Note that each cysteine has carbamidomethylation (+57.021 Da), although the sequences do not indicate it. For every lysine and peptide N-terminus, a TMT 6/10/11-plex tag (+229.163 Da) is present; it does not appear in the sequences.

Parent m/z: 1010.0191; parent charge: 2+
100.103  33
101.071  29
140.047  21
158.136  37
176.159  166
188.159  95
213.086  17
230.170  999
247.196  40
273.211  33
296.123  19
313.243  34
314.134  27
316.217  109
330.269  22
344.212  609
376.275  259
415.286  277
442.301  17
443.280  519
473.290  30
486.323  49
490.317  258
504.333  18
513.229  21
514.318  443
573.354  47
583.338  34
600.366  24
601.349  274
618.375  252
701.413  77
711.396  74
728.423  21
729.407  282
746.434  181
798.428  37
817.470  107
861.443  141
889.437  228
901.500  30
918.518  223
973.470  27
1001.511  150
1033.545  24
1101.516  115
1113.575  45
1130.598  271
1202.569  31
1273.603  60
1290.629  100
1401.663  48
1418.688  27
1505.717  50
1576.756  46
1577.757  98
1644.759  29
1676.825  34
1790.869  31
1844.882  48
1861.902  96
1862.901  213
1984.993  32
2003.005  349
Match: NVASQCPDTAQQNK
Probability: 99%
Precursor mass error: -1.0 ppm | Matched intensity: 81% | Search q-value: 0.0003 | Protein: Talin (NEMVEDRAFT_v1g159935, A7RL15) | Position in protein: 704-717 | Residues whose order the peaks leave open: none
Peak assignments:
100.103  33 <unassigned>
101.071  29 <immonium Q>
140.047  21 <unassigned>
158.136  37 <unassigned>
176.159  166 <unassigned>
188.159  95 <unassigned>
213.086  17 <internal-PD>
230.170  999 <tag ion>
247.196  40 <unassigned>
273.211  33 <unassigned>
296.123  19 <internal-PDT-H2O>
313.243  34 <unassigned>
314.134  27 <internal-PDT>
316.217  109 <a1+>
330.269  22 <unassigned>
344.212  609 <b1+>
376.275  259 <y1+>
415.286  277 <a2+>
442.301  17 <unassigned>
443.280  519 <b2+>
473.290  30 <y2-NH3+>
486.323  49 <a3+>
490.317  258 <y2+>
504.333  18 <unassigned>
513.229  21 <internal-PDTAQ>
514.318  443 <b3+>
573.354  47 <a4+>
583.338  34 <b4-H2O+>
600.366  24 <y3-H2O+>
601.349  274 <b4+>
618.375  252 <y3+>
701.413  77 <a5+>
711.396  74 <b5-H2O+>
728.423  21 <y4-H2O+>
729.407  282 <b5+>
746.434  181 <y4+>
798.428  37 <unassigned>
817.470  107 <y5+>
861.443  141 <a6+>
889.437  228 <b6+>
901.500  30 <y6-NH3+>
918.518  223 <y6+>
973.470  27 <unassigned>
1001.511  150 <prec-NH3++>
1033.545  24 <y7+>
1101.516  115 <b8+>
1113.575  45 <y8-NH3+>
1130.598  271 <y8+>
1202.569  31 <b9+>
1273.603  60 <b10+>
1290.629  100 <y9+>
1401.663  48 <b11+>
1418.688  27 <y10+>
1505.717  50 <y11+>
1576.756  46 <y12+>
1577.757  98 <unassigned>
1644.759  29 <unassigned>
1676.825  34 <unassigned>
1790.869  31 <unassigned>
1844.882  48 <unassigned>
1861.902  96 <unassigned>
1862.901  213 <unassigned>
1984.993  32 <unassigned>
2003.005  349 <unassigned>

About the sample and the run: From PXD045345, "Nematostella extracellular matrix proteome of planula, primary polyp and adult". Material from Nematostella vectensis was analysed. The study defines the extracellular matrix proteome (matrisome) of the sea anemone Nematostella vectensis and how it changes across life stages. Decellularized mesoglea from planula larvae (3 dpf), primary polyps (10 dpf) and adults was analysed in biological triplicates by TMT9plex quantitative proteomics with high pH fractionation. Enzymatic digestion was performed using trypsin. Instrument = Q Exactive.